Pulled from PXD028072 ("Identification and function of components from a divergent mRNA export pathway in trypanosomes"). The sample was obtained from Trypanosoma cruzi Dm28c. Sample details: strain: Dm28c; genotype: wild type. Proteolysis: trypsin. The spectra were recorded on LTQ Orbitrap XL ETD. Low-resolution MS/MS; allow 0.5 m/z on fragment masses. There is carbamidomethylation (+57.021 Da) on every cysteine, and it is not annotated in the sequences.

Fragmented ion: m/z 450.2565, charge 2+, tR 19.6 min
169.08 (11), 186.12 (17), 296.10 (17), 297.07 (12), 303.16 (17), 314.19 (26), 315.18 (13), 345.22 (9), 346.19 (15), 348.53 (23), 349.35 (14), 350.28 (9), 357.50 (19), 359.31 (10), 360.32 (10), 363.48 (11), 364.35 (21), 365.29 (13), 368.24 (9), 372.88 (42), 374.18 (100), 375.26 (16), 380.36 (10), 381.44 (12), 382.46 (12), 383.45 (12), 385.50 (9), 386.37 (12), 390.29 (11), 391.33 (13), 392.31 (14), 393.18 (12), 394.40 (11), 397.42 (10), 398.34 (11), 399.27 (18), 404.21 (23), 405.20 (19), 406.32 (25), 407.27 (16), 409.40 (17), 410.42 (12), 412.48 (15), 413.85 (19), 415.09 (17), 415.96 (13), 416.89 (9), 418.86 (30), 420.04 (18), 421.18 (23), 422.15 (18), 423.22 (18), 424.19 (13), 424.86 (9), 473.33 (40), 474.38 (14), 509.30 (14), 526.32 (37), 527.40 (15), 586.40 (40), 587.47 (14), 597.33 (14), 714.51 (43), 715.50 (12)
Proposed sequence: GQQLVAQR
Assignment confidence: 0.99
Modifications: none | Theoretical neutral mass: 898.4985 Da | Share of listed intensity explained: 39% | Cleavages seen: 5 of 7 | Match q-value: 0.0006 | Protein: Histidine ammonia-lyase (TCDM_05967, V5BD20) | Protein positions: 153-160 | Order not shown by the fragments: G1-Q2, Q7-R8
Fragment assignments: b2-NH3 169.08, b2 186.12, b3-H2O 296.10, y2 303.16, b3 314.19, y3 374.18, y3 isotope 375.26, y4 473.33, y4 isotope 474.38, b5-NH3 509.30, b5 526.32, b5 isotope 527.40, y5 586.40, y5 isotope 587.47, b6 597.33, y6 714.51, y6 isotope 715.50